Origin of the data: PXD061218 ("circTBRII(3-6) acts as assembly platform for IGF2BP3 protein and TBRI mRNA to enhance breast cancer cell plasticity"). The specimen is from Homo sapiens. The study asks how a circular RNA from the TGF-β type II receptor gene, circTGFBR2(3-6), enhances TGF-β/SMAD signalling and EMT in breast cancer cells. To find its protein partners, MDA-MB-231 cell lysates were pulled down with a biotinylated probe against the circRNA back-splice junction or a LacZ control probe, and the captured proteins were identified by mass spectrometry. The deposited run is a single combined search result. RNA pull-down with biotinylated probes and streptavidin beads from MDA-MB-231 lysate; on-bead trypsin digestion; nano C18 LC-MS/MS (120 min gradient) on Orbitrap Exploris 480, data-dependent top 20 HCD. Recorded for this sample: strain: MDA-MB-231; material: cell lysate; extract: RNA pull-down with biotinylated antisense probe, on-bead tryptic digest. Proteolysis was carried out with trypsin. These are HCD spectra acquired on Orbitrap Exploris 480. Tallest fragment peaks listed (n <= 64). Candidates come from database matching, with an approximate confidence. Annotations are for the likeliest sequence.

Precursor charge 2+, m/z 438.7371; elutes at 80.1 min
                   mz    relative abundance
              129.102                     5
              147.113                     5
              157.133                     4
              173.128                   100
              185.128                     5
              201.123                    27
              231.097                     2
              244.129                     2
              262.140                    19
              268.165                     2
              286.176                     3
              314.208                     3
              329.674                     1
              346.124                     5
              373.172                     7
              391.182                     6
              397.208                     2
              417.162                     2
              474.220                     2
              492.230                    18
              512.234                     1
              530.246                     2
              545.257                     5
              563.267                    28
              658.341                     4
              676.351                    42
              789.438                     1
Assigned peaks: 173.13: a2, 676.35: y6, 563.27: y5, 201.12: b2, 262.14: y2, 492.23: y4, 373.17: y3-H2O, 391.18: y3, 147.11: y1, 129.10: y1-H2O, 545.26: y5-H2O, 346.12: int(TED), 185.13: int(LA), 658.34: y6-H2O, 157.13: int(LA-CO), 314.21: b3, 286.18: int(LAT), 231.10: int(TE), 244.13: y2-H2O, 417.16: int(ATED), 474.22: y4-H2O, 268.17: int(LAT-H2O), 329.67: y6-H2O^2, 789.44: y7
Candidate peptides:
* SLLATEDK (prob. 99%)
Modified residues: none
Formula: C37H65N9O15
Calculated mass: 875.4600 Da
Precursor mass error: -0.4 ppm
Bond coverage: 7 of 7
From protein: Poly [ADP-ribose] polymerase 1 (PARP1, P09874)
Position in protein: 185-192
Protein's organism: Homo sapiens
Neutral mass: 875.460 Da